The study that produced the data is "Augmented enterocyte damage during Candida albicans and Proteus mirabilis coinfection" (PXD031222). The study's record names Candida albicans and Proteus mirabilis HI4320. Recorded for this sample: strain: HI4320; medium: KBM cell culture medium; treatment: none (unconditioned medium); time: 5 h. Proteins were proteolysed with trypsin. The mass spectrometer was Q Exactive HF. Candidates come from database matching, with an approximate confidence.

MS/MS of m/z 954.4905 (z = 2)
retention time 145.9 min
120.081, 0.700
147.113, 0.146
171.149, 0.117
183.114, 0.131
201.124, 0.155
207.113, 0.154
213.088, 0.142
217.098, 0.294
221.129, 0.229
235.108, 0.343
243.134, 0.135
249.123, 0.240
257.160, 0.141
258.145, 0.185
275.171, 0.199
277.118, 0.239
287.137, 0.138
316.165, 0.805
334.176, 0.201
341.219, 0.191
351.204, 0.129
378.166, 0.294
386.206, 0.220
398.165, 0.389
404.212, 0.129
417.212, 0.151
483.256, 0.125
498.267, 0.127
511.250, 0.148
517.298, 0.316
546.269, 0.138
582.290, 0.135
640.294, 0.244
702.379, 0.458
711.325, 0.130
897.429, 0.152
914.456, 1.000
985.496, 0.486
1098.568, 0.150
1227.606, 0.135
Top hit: FSVVTFEIAPDGQLEQK
Est. probability: 0.99
Could also be: none close
PTMs: none
Formula: C87H134N20O28
Calculated mass: 1906.9676 Da
Precursor error: -0.6 ppm
Matched intensity: 85%
Backbone bonds with an ion: 10 of 16
Species: Proteus mirabilis
Specificity: one end was not made by the enzyme
Order taken from the database: F1-S2, V4-E7, P10-D11, G12-Q13
Peak annotations:
mz,ion
120.08,imm. F
147.11,y1
183.11,VT-H2O internal
201.12,VT internal
207.11,a2
213.09,PD internal
217.10,b2-H2O
221.13,TF-CO internal
235.11,b2
243.13,EI internal
249.12,TF internal
257.16,y2-H2O
258.15,y2-NH3
275.17,y2
277.12,FE internal
316.17,b3-H2O
334.18,b3
378.17,TFE internal
386.21,y3-H2O
398.17,PDGQ internal
404.21,y3
511.25,PDGQL internal
517.30,y4
640.29,PDGQLE internal
702.38,y6
897.43,y8-NH3
914.46,y8
985.50,y9
1098.57,y10